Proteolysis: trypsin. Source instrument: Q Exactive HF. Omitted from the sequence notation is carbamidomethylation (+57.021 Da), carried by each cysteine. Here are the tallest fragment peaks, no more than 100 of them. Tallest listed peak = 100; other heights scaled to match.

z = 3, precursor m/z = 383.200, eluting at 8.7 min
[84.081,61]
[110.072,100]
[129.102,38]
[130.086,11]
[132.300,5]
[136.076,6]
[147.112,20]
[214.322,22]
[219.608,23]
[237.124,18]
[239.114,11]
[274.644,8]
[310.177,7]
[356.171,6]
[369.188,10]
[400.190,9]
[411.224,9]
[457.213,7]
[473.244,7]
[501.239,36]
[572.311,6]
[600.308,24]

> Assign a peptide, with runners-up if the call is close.
ERNTVHTYK
Posterior probability: 99%

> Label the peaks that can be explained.
84.081 -> imm(K-NH3) | 110.072 -> imm(H) | 129.102 -> y1-H2O+ | 130.086 -> y1-NH3+ | 136.076 -> imm(Y) | 147.112 -> y1+ | 239.114 -> internal HT | 274.644 -> y4++ | 310.177 -> y2+ | 369.188 -> b6++ | 400.190 -> b3+ | 411.224 -> y3+ | 473.244 -> a4+ | 501.239 -> b4+ | 572.311 -> a5+ | 600.308 -> b5+

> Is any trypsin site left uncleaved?
1 (after R2).

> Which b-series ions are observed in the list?
b3, b4, b5 and b6.